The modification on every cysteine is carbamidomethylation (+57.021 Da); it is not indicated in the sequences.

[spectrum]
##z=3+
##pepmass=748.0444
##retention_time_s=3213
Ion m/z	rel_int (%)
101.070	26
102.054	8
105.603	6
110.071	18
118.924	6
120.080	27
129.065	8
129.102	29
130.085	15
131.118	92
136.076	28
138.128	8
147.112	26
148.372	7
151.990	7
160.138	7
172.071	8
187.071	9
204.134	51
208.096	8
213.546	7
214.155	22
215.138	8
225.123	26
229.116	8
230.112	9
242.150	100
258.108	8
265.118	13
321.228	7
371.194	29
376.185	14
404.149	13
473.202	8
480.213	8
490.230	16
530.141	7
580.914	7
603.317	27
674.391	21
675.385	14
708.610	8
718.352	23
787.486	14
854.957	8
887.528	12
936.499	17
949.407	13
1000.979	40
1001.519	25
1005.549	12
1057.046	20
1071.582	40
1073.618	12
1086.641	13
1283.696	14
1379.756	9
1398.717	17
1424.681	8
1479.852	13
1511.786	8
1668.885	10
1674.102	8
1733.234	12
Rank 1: LQEYTQTILRMFDLNGDGK
Conf.: good, 90%
Mods: none
Monoisotopic mass: 2241.1100 Da
Matched intensity: 44%
Cleavages seen: 7 of 18
Protein: Calretinin (CALB2, P22676)
Residues: 152-170
Precursor neutral mass: 2241.111 Da
Residues the ladder does not order: L1-Q2, Y4-D13, G16-D17
Interpreted peaks: 242.150 -> b2 | 204.134 -> y2 | 1000.979 -> y17^2+ | 129.102 -> y1-H2O | 371.194 -> b3 | 136.076 -> immonium Y | 603.317 -> y6 | 120.080 -> immonium F | 101.070 -> immonium Q | 147.112 -> y1 | 225.123 -> b2-NH3 | 214.155 -> a2 | 490.230 -> y5 | 130.085 -> y1-NH3 | 376.185 -> y4 | 473.202 -> y5-NH3 | 102.054 -> immonium E

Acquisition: The specimen is from Homo sapiens. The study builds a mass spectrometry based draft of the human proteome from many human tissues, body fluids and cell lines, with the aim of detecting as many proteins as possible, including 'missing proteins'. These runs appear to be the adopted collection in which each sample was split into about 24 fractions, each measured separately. For digestion, trypsin was used. Frag. method: HCD.